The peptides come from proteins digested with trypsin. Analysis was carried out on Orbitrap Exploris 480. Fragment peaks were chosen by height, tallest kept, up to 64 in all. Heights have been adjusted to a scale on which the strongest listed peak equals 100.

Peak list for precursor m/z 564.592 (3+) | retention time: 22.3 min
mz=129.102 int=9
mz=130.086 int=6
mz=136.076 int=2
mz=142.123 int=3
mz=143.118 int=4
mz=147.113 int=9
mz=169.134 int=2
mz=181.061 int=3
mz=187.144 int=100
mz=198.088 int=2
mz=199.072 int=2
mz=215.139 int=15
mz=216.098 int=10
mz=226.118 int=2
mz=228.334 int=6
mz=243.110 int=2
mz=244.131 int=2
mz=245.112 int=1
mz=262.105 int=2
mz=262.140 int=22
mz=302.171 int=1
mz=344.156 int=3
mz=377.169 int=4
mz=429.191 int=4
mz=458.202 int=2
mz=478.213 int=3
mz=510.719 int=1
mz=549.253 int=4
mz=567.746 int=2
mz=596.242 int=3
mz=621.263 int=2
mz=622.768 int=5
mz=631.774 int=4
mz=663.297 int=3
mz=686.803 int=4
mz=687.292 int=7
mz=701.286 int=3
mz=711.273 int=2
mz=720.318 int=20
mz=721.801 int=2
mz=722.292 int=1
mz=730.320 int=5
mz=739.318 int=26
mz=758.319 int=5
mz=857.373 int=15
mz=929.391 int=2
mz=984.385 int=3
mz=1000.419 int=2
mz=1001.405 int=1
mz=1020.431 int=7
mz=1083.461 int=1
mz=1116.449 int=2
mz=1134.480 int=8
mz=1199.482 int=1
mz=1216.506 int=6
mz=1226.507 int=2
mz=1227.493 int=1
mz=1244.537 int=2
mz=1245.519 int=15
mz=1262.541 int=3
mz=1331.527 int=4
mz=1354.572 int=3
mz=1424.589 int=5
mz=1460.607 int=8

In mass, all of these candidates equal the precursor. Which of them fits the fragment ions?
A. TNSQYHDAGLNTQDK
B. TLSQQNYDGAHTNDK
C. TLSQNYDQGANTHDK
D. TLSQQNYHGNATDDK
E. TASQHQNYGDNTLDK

Choice D (TLSQQNYHGNATDDK). The b and y ion matches total 3 for A, 13 for B, 7 for C, 18 for D and 3 for E.

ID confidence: 99%
Marked peaks: y1-H2O+ (129.102), y1-NH3+ (130.086), immonium Y (136.076), y1+ (147.113), a2+ (187.144), int. SQ-H2O (198.088), b2+ (215.139), int. SQ (216.098), int. QN (243.110), y2-H2O+ (244.131), y2-NH3+ (245.112), y2+ (262.140), b3+ (302.171), int. SQQ (344.156), y3+ (377.169), y8++ (429.191), int. SQQN (458.202), y4+ (478.213), y9++ (510.719), y5+ (549.253), y10++ (567.746), y11-H2O++ (622.768), y11++ (631.774), y6+ (663.297), y12-H2O++ (686.803), y12-NH3++ (687.292), y7+ (720.318), y13-H2O++ (730.320), y13++ (739.318), y8+ (857.373), y9+ (1020.431), y10+ (1134.480), y11-H2O+ (1244.537), y11-NH3+ (1245.519), y11+ (1262.541), y13-NH3+ (1460.607)